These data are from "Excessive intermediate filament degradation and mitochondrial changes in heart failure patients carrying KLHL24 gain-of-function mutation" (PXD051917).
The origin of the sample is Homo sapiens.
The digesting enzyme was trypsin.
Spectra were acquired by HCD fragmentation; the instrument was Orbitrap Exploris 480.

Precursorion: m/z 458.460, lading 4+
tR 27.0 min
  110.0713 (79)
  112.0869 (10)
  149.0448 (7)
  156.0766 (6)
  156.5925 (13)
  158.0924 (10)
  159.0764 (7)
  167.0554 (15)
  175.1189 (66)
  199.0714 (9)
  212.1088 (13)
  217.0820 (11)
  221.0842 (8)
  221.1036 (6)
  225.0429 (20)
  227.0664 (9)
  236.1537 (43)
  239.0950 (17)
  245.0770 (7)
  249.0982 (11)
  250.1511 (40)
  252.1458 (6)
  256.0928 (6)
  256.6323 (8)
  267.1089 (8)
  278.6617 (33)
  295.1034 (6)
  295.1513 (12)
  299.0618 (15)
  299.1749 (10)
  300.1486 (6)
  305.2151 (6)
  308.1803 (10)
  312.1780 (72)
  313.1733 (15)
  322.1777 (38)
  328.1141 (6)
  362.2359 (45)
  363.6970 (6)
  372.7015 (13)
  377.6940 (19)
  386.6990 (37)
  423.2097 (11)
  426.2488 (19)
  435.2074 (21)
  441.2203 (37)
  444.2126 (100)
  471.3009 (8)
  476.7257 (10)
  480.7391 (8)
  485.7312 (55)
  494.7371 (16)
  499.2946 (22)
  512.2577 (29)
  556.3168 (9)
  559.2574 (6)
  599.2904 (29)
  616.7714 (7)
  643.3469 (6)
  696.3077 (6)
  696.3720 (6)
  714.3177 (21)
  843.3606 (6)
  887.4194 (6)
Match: [TMTpro]-GHGSEDTEDSAEHR (prob. 99%)
Molecular formula: C66[13C]7H112N22[15N]2O31
Bond coverage: 13 of 13
Source protein: Sarcoplasmic reticulum histidine-rich calcium-binding protein (HRC, P23327)
Position in protein: 136-149
Species: Homo sapiens
Observed mass: 1829.811 Da
Interpreted peaks: 110.0713 [imm H] | 112.0869 [imm R-NH3] | 156.5925 [y2++] | 158.0924 [y1-NH3+] | 159.0764 [SA internal] | 175.1189 [y1+] | 199.0714 [SE-H2O internal] | 212.1088 [y3-H2O++] | 217.0820 [SE internal] | 227.0664 [ED-H2O internal] | 245.0770 [ED internal] | 249.0982 [EH-H2O internal] | 250.1511 [b2++] | 256.6323 [y4++] | 267.1089 [EH internal] | 278.6617 [b3++] | 295.1513 [y2-NH3+] | 300.1486 [y5++] | 305.2151 [cleaved tag] | 312.1780 [y2+] | 313.1733 [b4-H2O++] | 322.1777 [b4++] | 362.2359 [b1+] | 377.6940 [b5-H2O++] | 386.6990 [b5++] | 423.2097 [y3-H2O+] | 435.2074 [b6-H2O++] | 441.2203 [y3+] | 444.2126 [b6++] | 471.3009 [a2+] | 485.7312 [b7-H2O++] | 494.7371 [b7++] | 499.2946 [b2+] | 512.2577 [y4+] | 556.3168 [b3+] | 559.2574 [b8++] | 599.2904 [y5+] | 616.7714 [b9++] | 643.3469 [b4+] | 696.3077 [y6-H2O+] | 714.3177 [y6+] | 843.3606 [y7+] | 887.4194 [b6+]